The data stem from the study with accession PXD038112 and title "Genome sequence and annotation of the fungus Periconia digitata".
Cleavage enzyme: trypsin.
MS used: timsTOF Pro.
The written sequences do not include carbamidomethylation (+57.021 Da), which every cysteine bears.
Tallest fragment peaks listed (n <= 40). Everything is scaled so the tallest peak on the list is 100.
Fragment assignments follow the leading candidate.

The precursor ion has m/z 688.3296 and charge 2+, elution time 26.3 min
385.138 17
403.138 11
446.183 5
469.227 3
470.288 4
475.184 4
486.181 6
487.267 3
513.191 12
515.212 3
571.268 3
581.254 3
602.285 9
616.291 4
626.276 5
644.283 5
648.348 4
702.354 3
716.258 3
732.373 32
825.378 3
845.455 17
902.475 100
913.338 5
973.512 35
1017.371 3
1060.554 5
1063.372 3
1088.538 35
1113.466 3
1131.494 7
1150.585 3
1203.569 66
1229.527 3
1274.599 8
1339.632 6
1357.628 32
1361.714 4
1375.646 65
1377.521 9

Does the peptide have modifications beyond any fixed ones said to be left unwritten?
No, nothing to report.

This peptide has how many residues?
Length: 13 residues.

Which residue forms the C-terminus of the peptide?
Lysine, written K.

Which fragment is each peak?
902.475,y8+
1203.569,y11+
1375.646,precursor+
973.512,y9+
1088.538,y10+
732.373,y6+
845.455,y7+
513.191,b6-H2O+
403.138,b4+
602.285,y11++
1274.599,y12+
644.283,b7+
626.276,b7-H2O+
616.291,a7+

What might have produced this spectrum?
{"TADDAGLEDELVK": "very strong, 99%"}

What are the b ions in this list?
b4 and b7.

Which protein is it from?
Ubiquitin-activating enzyme E1-like (PDIGIT_LOCUS681, A0A9W4U4R5), residues 585 to 597.

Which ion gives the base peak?
The ion observed at m/z 902.475 is y8+. It represents the last 8 residues (GLEDELVK), charge 1+.

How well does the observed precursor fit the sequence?
Since the calculated m/z is 688.3330, the error works out to -4.9 ppm.